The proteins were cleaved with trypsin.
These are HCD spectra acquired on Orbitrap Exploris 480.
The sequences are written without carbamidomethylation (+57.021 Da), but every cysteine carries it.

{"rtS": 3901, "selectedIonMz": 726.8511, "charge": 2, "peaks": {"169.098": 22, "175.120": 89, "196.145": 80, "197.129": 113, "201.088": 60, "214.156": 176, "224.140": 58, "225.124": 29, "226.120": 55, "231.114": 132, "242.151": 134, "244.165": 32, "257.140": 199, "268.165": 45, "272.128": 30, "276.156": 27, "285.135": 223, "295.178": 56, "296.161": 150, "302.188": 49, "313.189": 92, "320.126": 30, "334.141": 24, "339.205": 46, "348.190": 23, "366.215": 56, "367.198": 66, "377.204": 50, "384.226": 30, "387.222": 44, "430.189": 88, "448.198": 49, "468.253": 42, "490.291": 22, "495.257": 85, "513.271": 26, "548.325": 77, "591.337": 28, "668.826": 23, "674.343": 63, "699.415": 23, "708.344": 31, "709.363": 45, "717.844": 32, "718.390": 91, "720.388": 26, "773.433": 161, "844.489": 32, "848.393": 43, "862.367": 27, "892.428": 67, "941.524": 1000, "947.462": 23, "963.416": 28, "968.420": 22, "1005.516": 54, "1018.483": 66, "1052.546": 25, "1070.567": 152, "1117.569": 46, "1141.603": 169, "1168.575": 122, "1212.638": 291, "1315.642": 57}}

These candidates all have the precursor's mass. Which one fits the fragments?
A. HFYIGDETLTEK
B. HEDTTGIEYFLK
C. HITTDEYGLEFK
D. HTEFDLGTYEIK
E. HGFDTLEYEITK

The answer is A, HFYIGDETLTEK.

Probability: 90%
Assignments: 285.135 = b2, 257.140 = a2, 1168.575 = y10, 430.189 = b3-H2O, 892.428 = y8, 1315.642 = y11, 1005.516 = y9, 377.204 = y3, 448.198 = b3, 717.844 = precursor-H2O 2+, 591.337 = y5, 963.416 = b8, 862.367 = b7, 276.156 = y2, 720.388 = y6, 490.291 = y4
Further peaks fit a co-eluting peptide: QLAAEPAPQPLYR, 2+, precursor 727.40. Ions: 175.120 = y1, 242.151 = b2, 313.189 = b3, 384.226 = b4, 513.271 = b5, 548.325 = y4, 773.433 = y6, 941.524 = y8, 1070.567 = y9, 1141.603 = y10, 1212.638 = y11